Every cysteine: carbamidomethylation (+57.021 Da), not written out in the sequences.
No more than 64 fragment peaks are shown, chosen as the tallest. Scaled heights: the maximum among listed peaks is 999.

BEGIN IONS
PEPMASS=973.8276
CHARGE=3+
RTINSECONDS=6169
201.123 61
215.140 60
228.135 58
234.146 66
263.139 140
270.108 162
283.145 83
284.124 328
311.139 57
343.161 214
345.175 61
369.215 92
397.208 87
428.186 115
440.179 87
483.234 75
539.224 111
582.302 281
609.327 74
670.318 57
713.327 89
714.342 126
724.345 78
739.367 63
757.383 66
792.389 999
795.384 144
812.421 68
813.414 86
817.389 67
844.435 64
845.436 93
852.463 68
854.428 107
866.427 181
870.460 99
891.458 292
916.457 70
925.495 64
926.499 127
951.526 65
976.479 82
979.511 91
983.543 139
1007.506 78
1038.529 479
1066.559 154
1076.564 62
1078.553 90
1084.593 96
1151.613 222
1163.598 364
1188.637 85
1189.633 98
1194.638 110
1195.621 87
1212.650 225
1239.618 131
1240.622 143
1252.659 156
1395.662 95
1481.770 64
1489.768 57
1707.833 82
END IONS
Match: EAADLKELLTQPGDWTLFVPTNDAFK [strong, 90%]
Molecular formula: C134H203N31O42
Calculated mass: 2918.4702 Da
Protein match: Periostin (POSTN, Q15063)
Protein positions: 517-542
Taxon: Homo sapiens
Annotation: {"792.389": "y7", "1038.529": "y9", "1163.598": "b21++", "891.458": "y8", "1212.650": "b11", "1151.613": "y10", "270.108": "int(PGD)", "1252.659": "y11", "983.543": "b9", "1194.638": "b11-H2O", "854.428": "y15++", "870.460": "b8", "1084.593": "b10", "1195.621": "b11-NH3", "1707.833": "y15", "757.383": "b7", "739.367": "b7-H2O", "215.140": "int(LT)", "670.318": "int(PGDWTL)"}

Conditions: Organism of origin: Homo sapiens. Conditions of this sample: material: lung tissue; clinical group: adjacent non-malignant lung tissue; method: nanoLC-MS/MS, Q Exactive Plus, data-dependent, label-free. Peptide fragmentation: HCD.